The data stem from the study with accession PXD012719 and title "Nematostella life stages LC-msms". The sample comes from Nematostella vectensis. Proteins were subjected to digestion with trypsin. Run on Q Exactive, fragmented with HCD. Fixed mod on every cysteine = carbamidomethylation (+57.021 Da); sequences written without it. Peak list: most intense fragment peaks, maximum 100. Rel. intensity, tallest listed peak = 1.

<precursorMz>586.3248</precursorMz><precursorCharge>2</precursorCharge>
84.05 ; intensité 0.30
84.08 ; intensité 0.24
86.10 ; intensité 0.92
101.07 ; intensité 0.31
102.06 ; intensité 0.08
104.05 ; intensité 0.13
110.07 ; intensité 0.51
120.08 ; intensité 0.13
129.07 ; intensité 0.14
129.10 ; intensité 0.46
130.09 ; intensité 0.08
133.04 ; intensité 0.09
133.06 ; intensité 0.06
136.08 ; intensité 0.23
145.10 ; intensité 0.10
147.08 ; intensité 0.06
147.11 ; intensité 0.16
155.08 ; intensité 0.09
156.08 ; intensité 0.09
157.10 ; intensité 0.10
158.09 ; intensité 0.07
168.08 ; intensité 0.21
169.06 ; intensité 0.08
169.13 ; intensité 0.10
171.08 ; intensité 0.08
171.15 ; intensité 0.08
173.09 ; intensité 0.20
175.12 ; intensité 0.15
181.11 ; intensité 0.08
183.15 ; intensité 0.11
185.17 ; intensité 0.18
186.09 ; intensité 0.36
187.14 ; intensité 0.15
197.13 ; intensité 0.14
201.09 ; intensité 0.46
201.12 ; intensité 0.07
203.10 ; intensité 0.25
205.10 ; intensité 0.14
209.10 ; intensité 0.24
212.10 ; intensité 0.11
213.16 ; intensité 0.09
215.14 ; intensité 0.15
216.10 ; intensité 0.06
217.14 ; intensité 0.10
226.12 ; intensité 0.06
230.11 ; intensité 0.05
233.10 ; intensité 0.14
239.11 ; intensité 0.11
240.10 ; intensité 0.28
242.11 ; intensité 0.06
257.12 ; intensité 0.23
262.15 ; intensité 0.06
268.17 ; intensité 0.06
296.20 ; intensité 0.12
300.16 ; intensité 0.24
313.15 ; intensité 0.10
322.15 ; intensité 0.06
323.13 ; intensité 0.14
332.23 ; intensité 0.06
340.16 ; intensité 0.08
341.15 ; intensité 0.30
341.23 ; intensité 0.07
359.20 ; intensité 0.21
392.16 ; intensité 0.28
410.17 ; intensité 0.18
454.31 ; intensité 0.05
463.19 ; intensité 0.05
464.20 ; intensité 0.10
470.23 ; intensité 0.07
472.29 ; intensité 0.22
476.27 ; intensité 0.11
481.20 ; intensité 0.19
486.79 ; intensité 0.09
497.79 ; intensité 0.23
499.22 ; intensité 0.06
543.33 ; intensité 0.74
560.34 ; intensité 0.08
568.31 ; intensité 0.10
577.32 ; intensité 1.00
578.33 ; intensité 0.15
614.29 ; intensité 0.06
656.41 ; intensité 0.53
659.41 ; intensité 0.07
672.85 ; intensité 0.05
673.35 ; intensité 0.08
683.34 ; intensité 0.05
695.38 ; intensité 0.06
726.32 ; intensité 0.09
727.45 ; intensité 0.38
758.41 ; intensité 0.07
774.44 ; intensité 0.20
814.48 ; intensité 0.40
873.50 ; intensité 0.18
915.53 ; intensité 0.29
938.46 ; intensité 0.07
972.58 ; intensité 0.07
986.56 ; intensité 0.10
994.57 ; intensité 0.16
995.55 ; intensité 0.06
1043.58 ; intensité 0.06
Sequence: QGATSAIALRPS - 99%
Modifications: none
Formula: C49H86N16O17
Calculated mass: 1170.6357 Da
Precursor error: -0.5 ppm
Cleavages seen: 10 of 11
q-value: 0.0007
Source protein: Uncharacterized protein (NEMVEDRAFT_v1g238064, A7RGF1)
Residues: 280-291
Protein's organism: Nematostella vectensis
Peptide ends: one end was not made by the enzyme
Assignments:
Q-NH3 immonium	84.05
L/I immonium	86.10
a1	101.07
internal GA	129.07
internal AT-CO	145.10
internal AT-H2O	155.08
a2	158.09
b2-H2O	168.08
b2-NH3	169.06
internal AT	173.09
b2	186.09
y2	203.10
internal GAT-H2O	212.10
internal GAT	230.11
b3-H2O	239.11
b3-NH3	240.10
b3	257.12
b4-H2O	340.16
b4-NH3	341.15
y3	359.20
internal IALR	454.31
y4	472.29
b10-H2O(2+)	476.27
b6-NH3	499.22
y5	543.33
precursor-H2O(2+)	577.32
y6	656.41
b8-NH3	683.34
y7	727.45
y8	814.48
y9	915.53
y10	986.56
y11	1043.58